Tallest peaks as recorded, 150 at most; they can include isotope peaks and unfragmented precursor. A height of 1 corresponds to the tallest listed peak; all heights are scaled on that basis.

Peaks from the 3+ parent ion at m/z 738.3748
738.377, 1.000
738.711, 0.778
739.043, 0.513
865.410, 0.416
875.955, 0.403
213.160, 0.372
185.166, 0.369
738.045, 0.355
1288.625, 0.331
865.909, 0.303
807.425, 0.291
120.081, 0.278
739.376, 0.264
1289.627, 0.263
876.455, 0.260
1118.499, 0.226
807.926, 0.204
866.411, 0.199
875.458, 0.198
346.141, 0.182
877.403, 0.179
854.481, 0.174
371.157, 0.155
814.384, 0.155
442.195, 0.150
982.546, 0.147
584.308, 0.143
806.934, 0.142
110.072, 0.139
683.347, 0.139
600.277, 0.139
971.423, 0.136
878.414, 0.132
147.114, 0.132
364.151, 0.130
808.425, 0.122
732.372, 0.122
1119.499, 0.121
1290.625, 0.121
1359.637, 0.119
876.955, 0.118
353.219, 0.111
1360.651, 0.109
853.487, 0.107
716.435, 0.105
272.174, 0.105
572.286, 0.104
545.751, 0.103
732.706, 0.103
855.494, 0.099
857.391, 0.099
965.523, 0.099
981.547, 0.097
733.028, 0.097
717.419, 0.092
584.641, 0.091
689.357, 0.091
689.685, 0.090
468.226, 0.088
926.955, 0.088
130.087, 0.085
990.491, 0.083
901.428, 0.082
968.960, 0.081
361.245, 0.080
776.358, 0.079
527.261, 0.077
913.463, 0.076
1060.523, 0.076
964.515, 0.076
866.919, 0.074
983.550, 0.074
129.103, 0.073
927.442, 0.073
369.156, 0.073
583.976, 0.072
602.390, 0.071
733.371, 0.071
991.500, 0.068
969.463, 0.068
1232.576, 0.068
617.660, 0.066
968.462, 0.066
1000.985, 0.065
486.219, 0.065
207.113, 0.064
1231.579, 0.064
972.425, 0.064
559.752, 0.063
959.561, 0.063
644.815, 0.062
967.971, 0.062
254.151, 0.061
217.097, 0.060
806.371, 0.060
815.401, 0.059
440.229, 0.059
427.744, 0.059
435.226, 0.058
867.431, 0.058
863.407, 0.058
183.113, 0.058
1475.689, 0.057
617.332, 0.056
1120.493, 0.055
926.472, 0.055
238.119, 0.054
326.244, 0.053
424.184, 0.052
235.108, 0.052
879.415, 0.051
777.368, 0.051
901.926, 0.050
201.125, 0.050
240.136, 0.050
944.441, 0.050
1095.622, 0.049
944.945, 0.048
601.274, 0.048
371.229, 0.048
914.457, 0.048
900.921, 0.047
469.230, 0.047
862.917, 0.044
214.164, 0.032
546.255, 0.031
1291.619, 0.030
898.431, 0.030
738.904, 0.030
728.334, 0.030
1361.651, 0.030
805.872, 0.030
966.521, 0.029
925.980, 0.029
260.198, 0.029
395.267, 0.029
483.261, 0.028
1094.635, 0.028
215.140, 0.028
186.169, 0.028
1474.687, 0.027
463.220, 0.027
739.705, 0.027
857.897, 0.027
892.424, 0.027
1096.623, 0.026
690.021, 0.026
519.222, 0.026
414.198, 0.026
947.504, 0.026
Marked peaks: y1 +K 147.114; y2 +L 260.198; y3 +T 361.245; y5 +LQ 602.390; y6 +N(+0.98) 717.419; y7 +H 854.481; y7++ 427.744; y8 +Q 982.546; y9 +I 1095.622; y14++ 807.425; y15++ +H 875.955; y16+++ +V 617.332; y18+++ +SE 689.357; b2 +FS 235.108; b3 +E 364.151; b4 +V 463.220; b5 +H 600.277; b7 +GA 728.334; b8 +E 857.391; b9 +N 971.423; b9++ 486.219; b10 +F 1118.499; b10++ 559.752; b11 +I 1231.579; b12 +Q 1359.637; b14++ +HN(+0.98) 806.371; b15++ +L 862.917; b16++ +Q 926.955; y1-H2O 129.103; y1-NH3 130.087; y8-H2O 964.515; y8-NH3 965.523; y8-NH3++ 483.261; b2-H2O 217.097; b3-H2O 346.141; a2 207.113; a4 435.226; a5 572.286; precursor-H2O+++ 732.372; precursor+++ 738.377; immonium H 110.072; immonium F 120.081; y16+++ isotope 617.660; y18+++ isotope 689.685; y18+++ 2nd isotope 690.021; precursor-H2O+++ isotope 732.706; precursor+++ isotope 738.711; precursor+++ 2nd isotope 739.043; precursor+++ 3rd isotope 739.376; y14++ isotope 807.926; y14++ 2nd isotope 808.425; y15++ isotope 876.455; y15++ 2nd isotope 876.955; y8-NH3 isotope 966.521; b9 isotope 972.425; y8 isotope 983.550; y9 isotope 1096.623; b10 isotope 1119.499; b10 2nd isotope 1120.493; b11 isotope 1232.576; b12 isotope 1360.651; b12 2nd isotope 1361.651
Call: FSEVHGAENFIQHN(+0.98)LQTLK
Match confidence: confident
PTMs: deamidation on N14 | Calculated monoisotopic mass: 2212.0913 Da | Explained intensity: 51% | Protein match: Lysophosphatidic acid receptor 6 (LPAR6, P43657) | Precursor neutral mass: 2212.103 Da

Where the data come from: Material from Homo sapiens was analysed. The peptides come from proteins digested with trypsin. Which fragmentation method? HCD.